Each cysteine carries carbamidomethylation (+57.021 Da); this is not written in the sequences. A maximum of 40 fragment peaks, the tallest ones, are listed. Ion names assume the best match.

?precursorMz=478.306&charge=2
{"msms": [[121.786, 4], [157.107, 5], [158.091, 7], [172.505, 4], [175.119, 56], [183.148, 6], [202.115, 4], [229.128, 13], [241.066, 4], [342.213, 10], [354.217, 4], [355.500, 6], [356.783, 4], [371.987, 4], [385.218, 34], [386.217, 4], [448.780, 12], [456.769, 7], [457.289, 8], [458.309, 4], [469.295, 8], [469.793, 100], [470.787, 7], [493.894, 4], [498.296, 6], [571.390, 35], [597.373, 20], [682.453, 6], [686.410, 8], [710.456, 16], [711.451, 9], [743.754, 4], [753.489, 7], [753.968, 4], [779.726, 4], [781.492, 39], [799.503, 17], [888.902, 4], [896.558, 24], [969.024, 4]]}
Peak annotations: y1 +R 175.119, y4 +VLA 458.309, y5 +L 571.390, y6 +D 686.410, y7 +I 799.503, b3 +RID 385.218, b4 +L 498.296, b5 +V 597.373, b6 +L 710.456, b7 +A 781.492, y1-H2O 157.107, y1-NH3 158.091, y2-NH3 229.128, y3-NH3 342.213, precursor-H2O++ 469.295, precursor-NH3++ 469.793
Ranked matches:
1. RIDLVLAR [0.99]
Modifications: none; Explained intensity: 72%; Cleavages seen: 7 of 7; Source protein: Pre-mRNA-splicing factor cwf26 (cwf26, O94417); Protein positions: 164-171; Precursor neutral mass: 954.597 Da

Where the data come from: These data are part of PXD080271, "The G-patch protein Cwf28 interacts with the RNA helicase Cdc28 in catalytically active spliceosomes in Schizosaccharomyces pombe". The sample under study is from Schizosaccharomyces pombe. Digestion was done with trypsin. Spectra were recorded on LTQ Orbitrap Elite using HCD fragmentation.